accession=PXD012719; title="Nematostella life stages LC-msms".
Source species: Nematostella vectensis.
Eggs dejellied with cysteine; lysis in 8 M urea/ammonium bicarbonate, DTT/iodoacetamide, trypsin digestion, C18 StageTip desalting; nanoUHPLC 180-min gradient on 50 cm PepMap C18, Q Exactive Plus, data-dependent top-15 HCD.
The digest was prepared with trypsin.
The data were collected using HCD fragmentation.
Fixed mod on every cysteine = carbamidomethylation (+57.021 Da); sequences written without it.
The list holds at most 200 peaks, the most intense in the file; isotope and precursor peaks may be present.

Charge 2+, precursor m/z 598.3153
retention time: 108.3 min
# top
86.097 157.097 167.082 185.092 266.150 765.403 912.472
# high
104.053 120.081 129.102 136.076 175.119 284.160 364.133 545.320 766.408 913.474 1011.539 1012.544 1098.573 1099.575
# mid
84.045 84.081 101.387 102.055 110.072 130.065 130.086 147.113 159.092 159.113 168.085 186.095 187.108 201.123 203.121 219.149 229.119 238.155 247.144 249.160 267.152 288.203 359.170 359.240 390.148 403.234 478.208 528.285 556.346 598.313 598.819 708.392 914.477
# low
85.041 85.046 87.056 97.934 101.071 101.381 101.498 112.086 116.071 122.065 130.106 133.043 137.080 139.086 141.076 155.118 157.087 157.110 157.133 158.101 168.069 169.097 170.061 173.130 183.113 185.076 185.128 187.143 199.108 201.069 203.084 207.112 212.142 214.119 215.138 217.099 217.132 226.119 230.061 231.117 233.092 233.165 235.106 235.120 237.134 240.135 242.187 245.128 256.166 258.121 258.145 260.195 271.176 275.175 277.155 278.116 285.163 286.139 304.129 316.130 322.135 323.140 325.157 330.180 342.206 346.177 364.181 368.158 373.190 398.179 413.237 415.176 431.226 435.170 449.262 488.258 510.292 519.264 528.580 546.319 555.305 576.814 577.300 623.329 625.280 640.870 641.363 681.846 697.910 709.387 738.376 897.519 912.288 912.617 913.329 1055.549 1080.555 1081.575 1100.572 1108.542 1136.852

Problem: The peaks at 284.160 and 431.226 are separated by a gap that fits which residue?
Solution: The difference is 147.066, which corresponds to phenylalanine (F), residue mass 147.068.

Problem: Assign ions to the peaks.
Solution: 185.092 b2, 912.472 y7, 765.403 y6, 167.082 b2-18, 157.097 a2, 266.150 b3-18, 86.097 L/I immonium, 1098.573 y9, 913.474 y7 iso1, 1011.539 y8, 284.160 b3, 136.076 Y immonium, 1099.575 y9 iso1, 766.408 y6 iso1, 175.119 y1, 120.081 F immonium, 1012.544 y8 iso1, 545.320 y4, 159.092 W immonium, 598.313 precursor^2+, 403.234 a4, 187.108 SV internal, 359.240 y3, 598.819 precursor^2+ iso1, 219.149 VF-28 internal, 159.113 SV-28 internal, 914.477 y7 iso2, 186.095 b2 iso1, 267.152 b3-18 iso1, 288.203 y2, 168.085 b2-18 iso1, 478.208 GYWA internal, 247.144 VF internal, 1100.572 y9 iso2, 285.163 b3 iso1, 158.101 a2 iso1, 271.176 y2-17, 157.110 y1-18, 431.226 b4, 185.128 AI internal, 546.319 y4 iso1, 256.166 a3, 169.097 SV-18 internal, 157.133 AI-28 internal, 1080.555 y9-18, 368.158 FGY internal, 137.080 Y immonium iso1, 112.086 R-17 immonium

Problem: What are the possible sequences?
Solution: PSVFGYWAIR
Confidence: 99%
Could also be: n/a

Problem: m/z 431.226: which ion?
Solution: m/z 431.226, ion b4, the first 4 residues (PSVF), charge 1+.

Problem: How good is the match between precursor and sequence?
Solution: A theoretical m/z of 598.3166 puts the error at -2.1 ppm.

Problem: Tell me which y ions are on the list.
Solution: y1, y2, y3, y4, y6, y7, y8 and y9.